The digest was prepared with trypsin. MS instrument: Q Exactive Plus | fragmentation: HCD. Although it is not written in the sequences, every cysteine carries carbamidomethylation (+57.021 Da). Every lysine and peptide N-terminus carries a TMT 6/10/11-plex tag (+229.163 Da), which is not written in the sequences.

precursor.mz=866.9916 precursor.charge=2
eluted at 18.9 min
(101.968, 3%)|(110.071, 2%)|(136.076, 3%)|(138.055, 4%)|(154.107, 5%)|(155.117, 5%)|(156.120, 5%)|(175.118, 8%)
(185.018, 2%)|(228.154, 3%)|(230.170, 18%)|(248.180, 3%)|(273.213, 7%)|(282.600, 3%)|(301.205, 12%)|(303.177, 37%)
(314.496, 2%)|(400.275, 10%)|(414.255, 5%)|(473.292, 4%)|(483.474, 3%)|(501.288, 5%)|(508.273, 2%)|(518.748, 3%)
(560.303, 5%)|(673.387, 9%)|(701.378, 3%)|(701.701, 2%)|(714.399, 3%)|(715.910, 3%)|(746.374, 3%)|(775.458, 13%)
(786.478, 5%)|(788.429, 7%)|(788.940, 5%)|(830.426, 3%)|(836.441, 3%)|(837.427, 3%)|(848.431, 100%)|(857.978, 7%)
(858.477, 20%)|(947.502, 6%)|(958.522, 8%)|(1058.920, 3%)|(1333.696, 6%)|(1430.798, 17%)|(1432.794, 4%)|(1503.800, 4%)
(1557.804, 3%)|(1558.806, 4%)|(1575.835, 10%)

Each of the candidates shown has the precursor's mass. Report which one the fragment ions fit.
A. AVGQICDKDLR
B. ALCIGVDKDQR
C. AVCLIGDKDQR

C: AVCLIGDKDQR.

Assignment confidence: firm, 99%
Assignments: 175.118 y_1, 230.170 tag ion, 273.213 a_1, 301.205 b_1, 303.177 y_2, 400.275 b_2, 473.292 internal DK, 560.303 b_3, 673.387 b_4, 715.910 b_9 2+, 775.458 y_4, 786.478 b_5, 857.978 parent-H2O 2+, 858.477 parent-NH3 2+, 947.502 y_6, 958.522 b_7, 1333.696 y_9, 1430.798 b_9, 1432.794 y_10